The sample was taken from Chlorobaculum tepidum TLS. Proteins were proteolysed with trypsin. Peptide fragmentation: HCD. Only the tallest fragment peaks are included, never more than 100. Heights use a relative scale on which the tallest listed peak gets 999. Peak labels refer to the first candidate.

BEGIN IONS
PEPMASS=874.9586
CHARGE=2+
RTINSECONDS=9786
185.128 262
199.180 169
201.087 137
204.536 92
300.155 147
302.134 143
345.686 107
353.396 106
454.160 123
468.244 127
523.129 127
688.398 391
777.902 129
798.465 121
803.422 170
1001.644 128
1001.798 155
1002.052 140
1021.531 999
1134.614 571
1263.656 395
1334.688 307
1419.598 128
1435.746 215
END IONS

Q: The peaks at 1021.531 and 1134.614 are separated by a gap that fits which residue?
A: The separation is 113.083, consistent with leucine or isoleucine (L/I) at residue mass 113.084.

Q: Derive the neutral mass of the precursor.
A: It comes to 1747.903 Da, via (m/z − 1.00728) × 2.

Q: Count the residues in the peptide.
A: The peptide has 16 residues.

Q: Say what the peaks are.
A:
- y6, 688.398
- y7 +D, 803.422
- y9 +FA, 1021.531
- y10 +I, 1134.614
- y11 +E, 1263.656
- y12 +A, 1334.688
- y13 +T, 1435.746
- b2 +AL, 185.128
- b5-H2O, 468.244
- internal AE, 201.087
- internal GIE, 300.155
- internal ETA, 302.134

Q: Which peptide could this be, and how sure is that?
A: ALETAEIFADTLGIER
How sure: near certain, 99%
Competing matches: none found